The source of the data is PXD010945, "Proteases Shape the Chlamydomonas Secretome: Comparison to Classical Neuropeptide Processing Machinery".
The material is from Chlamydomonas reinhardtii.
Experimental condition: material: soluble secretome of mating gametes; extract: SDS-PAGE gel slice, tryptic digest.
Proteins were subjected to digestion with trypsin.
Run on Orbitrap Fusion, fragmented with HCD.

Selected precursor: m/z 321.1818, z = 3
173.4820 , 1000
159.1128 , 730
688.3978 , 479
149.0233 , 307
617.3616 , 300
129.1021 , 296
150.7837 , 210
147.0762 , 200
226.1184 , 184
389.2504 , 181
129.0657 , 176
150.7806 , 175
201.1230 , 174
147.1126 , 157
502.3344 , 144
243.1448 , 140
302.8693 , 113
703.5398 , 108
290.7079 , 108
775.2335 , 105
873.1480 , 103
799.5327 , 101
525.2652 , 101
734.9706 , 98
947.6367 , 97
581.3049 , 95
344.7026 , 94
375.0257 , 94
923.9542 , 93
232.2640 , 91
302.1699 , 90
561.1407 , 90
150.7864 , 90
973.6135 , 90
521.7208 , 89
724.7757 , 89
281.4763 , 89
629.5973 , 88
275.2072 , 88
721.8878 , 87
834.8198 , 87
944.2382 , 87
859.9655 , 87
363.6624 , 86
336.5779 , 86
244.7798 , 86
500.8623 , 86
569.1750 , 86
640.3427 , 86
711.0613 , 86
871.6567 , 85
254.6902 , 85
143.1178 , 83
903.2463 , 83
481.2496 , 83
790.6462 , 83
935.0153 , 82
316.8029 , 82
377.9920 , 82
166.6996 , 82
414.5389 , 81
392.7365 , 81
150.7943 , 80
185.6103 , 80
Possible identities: {"SSVADLNKK": 0.99}
Mods: none; Molecular formula: C40H72N12O15; Calculated mass: 960.5240 Da; Cleavages seen: 6 of 8; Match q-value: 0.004; Cleavage: one end was not made by the enzyme; Stretches of unproven order: S1-V3
Assignments:
688.3978: y6
617.3616: y5
129.1021: y1-18
147.0762: a2
389.2504: y3
147.1126: y1
502.3344: y4
344.7026: y6(2+)
275.2072: y2